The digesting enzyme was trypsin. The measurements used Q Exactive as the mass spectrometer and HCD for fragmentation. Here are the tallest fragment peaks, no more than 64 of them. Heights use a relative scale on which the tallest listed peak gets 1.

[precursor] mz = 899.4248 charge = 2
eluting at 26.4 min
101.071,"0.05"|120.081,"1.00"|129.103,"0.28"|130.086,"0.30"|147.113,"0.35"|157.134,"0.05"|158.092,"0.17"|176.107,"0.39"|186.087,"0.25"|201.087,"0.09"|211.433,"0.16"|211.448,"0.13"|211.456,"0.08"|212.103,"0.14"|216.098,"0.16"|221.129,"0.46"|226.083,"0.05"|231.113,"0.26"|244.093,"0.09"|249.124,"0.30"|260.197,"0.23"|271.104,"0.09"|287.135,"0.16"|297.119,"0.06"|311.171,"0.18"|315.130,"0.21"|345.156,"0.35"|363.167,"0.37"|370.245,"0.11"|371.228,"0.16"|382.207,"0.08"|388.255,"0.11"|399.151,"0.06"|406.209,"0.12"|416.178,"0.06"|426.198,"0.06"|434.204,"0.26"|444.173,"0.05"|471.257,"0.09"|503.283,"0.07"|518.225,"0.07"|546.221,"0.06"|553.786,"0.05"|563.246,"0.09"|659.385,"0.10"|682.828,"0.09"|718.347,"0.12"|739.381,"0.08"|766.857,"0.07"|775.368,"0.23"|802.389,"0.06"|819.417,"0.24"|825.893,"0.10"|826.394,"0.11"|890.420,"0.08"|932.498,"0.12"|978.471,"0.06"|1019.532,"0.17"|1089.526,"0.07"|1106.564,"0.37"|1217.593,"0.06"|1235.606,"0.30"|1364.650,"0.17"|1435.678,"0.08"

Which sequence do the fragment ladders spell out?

The precursor at m/z 899.4248 with charge 2+ has a neutral mass of 1796.835 Da.

The y series is read from the C-terminus and starts from water plus a proton (19.018):
y1 147.113: +128.095 = K
y2 260.197: +113.084 = L/I
y3 388.255: +128.058 = Q
y4 503.283: +115.028 = D
y5 659.385: +156.102 = R
y6 819.417: +160.032 = C(+57.02)
y7 932.498: +113.081 = L/I
y8 1019.532: +87.034 = S
y9 1106.564: +87.032 = S
y10 1235.606: +129.042 = E
y11 1364.650: +129.044 = E
y12 1435.678: +71.028 = A
Delta mass, final y ion to intact peptide (MH+): 362.16 = an unassigned stretch

The b series is read from the N-terminus and starts from a proton (1.007):
b2 249.124: +248.117 = possibly F + T (order not shown)
b3 363.167: +114.043 = N
b4 434.204: +71.037 = A
b5 563.246: +129.042 = E

Result: <gap 248.117>NAEESSLC(+57.02)RDQLK, incomplete where a mass is shown. Leu and Ile weigh the same, so both are written L.

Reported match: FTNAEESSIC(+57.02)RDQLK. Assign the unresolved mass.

248.117: FT, 248.116 by calculation
The peptide's calculated mass is 1796.836 Da.

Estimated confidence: secure, 99%
Fragment assignments:
imm. F 120.08
a2 221.13
y9 1106.56
b3 363.17
y1 147.11
b3-H2O 345.16
y10 1235.61
b2 249.12
y1-NH3 130.09
y1-H2O 129.10
b4 434.20
b2-H2O 231.11
NA internal 186.09
y6 819.42
y13^2 775.37
y2 260.20
NAE internal 315.13
y11 1364.65
NA-CO internal 158.09
y8 1019.53
y3-NH3 371.23
TNA internal 287.14
TN internal 216.10
a4 406.21
y7 932.50
y12^2 718.35
y14^2 M+1 826.39
y3 388.26
y3-H2O 370.25
y14^2 825.89
y5 659.39
b5 563.25
DQ internal 244.09
y11^2 682.83
AE internal 201.09
y12 1435.68
parent-H2O^2 890.42
y13-NH3^2 766.86
y4 503.28
y10-H2O 1217.59
TNAE internal 416.18
b5-NH3 546.22
y6-NH3 802.39
NAE-H2O internal 297.12
y9^2 553.79
imm. Q 101.07
NAEE internal 444.17